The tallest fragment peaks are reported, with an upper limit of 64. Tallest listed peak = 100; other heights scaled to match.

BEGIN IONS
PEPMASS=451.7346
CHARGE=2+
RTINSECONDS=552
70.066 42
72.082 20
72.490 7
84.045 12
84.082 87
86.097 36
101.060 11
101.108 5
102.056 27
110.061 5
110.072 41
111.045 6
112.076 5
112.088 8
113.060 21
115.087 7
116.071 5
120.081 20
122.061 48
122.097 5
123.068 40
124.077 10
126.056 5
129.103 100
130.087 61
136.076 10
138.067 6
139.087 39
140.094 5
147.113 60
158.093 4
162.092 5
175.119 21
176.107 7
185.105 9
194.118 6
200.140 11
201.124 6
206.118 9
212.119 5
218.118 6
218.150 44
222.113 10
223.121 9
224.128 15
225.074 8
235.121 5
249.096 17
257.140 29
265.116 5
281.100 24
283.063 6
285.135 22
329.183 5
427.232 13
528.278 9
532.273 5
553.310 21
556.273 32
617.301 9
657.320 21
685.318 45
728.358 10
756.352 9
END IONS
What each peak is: 147.113 = y1 +K, 218.150 = y2 +A, 185.105 = b1 +(fo)-R, 427.232 = b3 +LE, 556.273 = b4 +E, 685.318 = b5 +E, 756.352 = b6 +A, 129.103 = y1-18, 130.087 = y1-17, 200.140 = y2-18, 201.124 = y2-17, 329.183 = y3-18, 528.278 = a4, 657.320 = a5, 728.358 = a6, 84.045 = imm E-18, 84.082 = imm K-17, 86.097 = imm L/I, 101.108 = imm K, 102.056 = imm E, 112.088 = imm R-17
Peptide: (fo)-RLEEEAK [0.80]

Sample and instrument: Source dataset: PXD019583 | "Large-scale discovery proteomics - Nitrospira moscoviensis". This sample is of Nitrospira moscoviensis origin. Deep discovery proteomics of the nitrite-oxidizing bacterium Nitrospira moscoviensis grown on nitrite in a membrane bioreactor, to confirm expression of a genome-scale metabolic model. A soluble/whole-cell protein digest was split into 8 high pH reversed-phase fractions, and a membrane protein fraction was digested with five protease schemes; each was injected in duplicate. The sample: strain: M-1; genome: NZ_CP011801.1; material: cells; medium: NOB mineral salts medium with nitrite; setting: membrane bioreactor, steady state; extract: membrane protein fraction (DDM solubilised). The proteins underwent trypsin digestion. Which instrument? Q Exactive.